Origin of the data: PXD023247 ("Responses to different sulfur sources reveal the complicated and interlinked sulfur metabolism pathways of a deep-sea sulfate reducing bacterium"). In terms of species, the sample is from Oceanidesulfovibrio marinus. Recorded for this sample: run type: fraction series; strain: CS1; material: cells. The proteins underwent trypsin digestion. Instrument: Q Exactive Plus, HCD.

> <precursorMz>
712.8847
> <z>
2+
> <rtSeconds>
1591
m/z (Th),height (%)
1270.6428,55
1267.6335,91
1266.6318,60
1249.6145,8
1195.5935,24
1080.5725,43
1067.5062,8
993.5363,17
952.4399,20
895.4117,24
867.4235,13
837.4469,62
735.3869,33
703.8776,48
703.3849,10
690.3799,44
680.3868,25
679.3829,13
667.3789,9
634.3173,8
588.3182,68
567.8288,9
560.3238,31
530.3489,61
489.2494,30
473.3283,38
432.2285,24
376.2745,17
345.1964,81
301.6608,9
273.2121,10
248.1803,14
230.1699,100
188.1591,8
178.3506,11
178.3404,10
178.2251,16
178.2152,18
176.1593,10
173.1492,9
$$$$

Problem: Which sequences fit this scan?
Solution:
1) (+229.16)-DSGVFC(+57.02)GPK(+229.16) (confidence 0.99)

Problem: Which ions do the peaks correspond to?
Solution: 376.2745 = y1, 473.3283 = y2, 530.3489 = y3, 690.3799 = y4, 837.4469 = y5, 993.5363 = y7, 1080.5725 = y8, 345.1964 = b1, 432.2285 = b2, 489.2494 = b3, 588.3182 = b4, 735.3869 = b5, 895.4117 = b6, 952.4399 = b7, 560.3238 = a4, 867.4235 = a6, 703.8776 = p-18^2+, 230.1699 = whole tag

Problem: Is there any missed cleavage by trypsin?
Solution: Missed cleavages: none.